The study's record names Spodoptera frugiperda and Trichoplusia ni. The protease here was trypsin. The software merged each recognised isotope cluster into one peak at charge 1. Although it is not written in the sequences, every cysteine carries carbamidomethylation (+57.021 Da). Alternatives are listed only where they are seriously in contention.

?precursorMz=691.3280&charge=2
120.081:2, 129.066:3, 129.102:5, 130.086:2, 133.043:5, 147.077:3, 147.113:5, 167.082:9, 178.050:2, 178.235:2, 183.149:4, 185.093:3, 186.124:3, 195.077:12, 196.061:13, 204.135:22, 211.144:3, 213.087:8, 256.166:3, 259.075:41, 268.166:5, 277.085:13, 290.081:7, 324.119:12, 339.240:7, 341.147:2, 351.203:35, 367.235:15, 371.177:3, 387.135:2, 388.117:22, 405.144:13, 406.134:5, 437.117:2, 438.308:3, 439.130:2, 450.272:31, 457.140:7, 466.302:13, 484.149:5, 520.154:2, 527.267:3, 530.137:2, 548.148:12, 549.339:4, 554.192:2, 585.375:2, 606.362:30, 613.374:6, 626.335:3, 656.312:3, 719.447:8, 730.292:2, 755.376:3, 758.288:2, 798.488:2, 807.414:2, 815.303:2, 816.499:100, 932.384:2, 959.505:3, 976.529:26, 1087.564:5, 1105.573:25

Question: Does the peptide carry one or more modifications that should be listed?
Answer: Yes, this peptide carries oxidation on M2.

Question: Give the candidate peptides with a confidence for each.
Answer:
#1 EM[+15.9949]ECPLGVVFGK (prob. 99%)

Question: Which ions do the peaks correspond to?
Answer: 120.081 imm(F), 129.102 y1-H2O, 130.086 y1-NH3, 133.043 imm(C(cam)), 147.113 y1, 183.149 PL-CO internal, 186.124 y2-H2O, 204.135 y2, 211.144 PL internal, 213.087 b2-CH4SO, 256.166 GVV internal, 259.075 b2-H2O, 268.166 PLG internal, 277.085 b2, 290.081 EC internal, 351.203 y3, 367.235 PLGV internal, 371.177 CPL internal, 387.135 ECP internal, 388.117 b3-H2O, 437.117 M[+15.9949]EC internal, 450.272 y4, 466.302 PLGVV internal, 548.148 b4-H2O, 549.339 y5, 606.362 y6, 613.374 PLGVVF internal, 719.447 y7, 758.288 b6-H2O, 815.303 b7-H2O, 816.499 y8, 932.384 b8, 959.505 y9-NH3, 976.529 y9, 1087.564 y10-H2O, 1105.573 y10

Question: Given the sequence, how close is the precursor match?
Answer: Against the calculated m/z of 691.3282, the error is -0.2 ppm.

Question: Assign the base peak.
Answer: m/z 816.499 = y8; the last 8 residues (PLGVVFGK), charge 1+.

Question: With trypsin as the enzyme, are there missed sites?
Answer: Zero missed sites.

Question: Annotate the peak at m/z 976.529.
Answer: The peak at m/z 976.529 comes from y9, that is, the last 9 residues (CPLGVVFGK), charge 1+.